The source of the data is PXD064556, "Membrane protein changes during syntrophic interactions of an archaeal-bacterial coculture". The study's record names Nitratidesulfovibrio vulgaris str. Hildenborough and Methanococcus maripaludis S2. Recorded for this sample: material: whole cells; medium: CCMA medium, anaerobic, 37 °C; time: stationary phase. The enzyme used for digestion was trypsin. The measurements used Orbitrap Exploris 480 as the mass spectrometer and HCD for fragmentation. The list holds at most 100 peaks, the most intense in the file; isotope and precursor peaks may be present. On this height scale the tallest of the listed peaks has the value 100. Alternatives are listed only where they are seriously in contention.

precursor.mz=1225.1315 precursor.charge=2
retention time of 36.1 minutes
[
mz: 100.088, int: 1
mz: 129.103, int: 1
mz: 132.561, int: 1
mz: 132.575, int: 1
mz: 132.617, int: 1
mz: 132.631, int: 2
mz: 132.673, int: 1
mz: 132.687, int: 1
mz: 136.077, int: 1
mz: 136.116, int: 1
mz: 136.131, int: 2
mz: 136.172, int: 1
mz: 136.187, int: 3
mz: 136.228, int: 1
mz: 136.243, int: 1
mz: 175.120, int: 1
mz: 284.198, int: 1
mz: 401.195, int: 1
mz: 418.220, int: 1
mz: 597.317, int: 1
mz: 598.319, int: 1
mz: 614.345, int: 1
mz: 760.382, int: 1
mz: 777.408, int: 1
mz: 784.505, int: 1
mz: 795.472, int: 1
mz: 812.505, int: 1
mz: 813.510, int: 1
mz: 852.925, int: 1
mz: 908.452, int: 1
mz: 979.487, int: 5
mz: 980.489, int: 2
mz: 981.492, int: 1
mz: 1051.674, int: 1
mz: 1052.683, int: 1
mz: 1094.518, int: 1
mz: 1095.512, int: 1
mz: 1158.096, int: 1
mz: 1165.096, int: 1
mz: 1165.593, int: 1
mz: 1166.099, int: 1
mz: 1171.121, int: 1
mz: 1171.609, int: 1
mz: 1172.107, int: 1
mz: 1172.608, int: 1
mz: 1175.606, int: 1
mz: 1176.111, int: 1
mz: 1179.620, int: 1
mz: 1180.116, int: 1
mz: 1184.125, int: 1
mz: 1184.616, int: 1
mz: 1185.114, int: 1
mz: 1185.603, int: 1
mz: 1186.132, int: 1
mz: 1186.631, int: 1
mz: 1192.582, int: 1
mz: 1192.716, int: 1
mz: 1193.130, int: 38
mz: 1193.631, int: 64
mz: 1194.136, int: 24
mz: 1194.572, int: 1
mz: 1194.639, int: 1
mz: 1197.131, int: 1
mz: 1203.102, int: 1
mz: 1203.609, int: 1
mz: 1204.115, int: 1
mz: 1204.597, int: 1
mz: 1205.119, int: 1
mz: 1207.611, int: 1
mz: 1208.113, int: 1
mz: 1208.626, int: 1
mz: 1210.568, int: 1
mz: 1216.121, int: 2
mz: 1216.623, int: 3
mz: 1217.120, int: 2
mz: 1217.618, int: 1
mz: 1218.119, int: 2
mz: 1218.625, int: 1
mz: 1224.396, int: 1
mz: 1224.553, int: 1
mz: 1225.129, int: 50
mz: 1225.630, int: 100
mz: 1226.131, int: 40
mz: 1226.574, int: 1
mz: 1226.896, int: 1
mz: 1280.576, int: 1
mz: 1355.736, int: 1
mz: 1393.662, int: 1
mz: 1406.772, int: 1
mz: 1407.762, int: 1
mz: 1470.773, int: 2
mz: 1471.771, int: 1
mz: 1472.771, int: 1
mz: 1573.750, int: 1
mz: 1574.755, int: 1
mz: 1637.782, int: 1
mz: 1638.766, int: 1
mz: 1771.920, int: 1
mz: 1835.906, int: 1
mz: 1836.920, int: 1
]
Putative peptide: LLGLTGTRPM(ox)IGEDAMYPVGWR
How sure: 60%
Neutral mass: 2448.248 Da
Assigned peaks: y1 = 175.120; y3 = 418.220; y5 = 614.345; y6 = 777.408; y7 = 908.452; y8 = 979.487; y9 = 1094.518; y11 = 1280.576; y12 = 1393.662; b3 = 284.198; b8 = 812.505; b13 = 1355.736; b14 = 1470.773; b17 = 1835.906; y3-NH3 = 401.195; y5-NH3 = 597.317; y6-NH3 = 760.382; y14-CH4SO = 1573.750; b8-NH3 = 795.472; b14-CH4SO = 1406.772; b17-CH4SO = 1771.920; a8 = 784.505; parent-CH4SO++ = 1193.130; parent-H2O++ = 1216.121; parent-NH3++ = 1216.623; parent++ = 1225.129; immonium Y = 136.077; y5-NH3 13C = 598.319; b8 13C = 813.510; y8 13C = 980.489; y8 13C2 = 981.492; y9 13C = 1095.512; parent-CH4SO++ 13C = 1193.631; parent-CH4SO++ 13C2 = 1194.136; parent-CH4SO++ 13C3 = 1194.639; parent-NH3++ 13C = 1217.120; parent-NH3++ 13C2 = 1217.618; parent-NH3++ 13C3 = 1218.119; parent++ 13C = 1225.630; parent++ 13C2 = 1226.131; b14 13C = 1471.771; b14 13C2 = 1472.771; y14-CH4SO 13C = 1574.755; b17 13C = 1836.920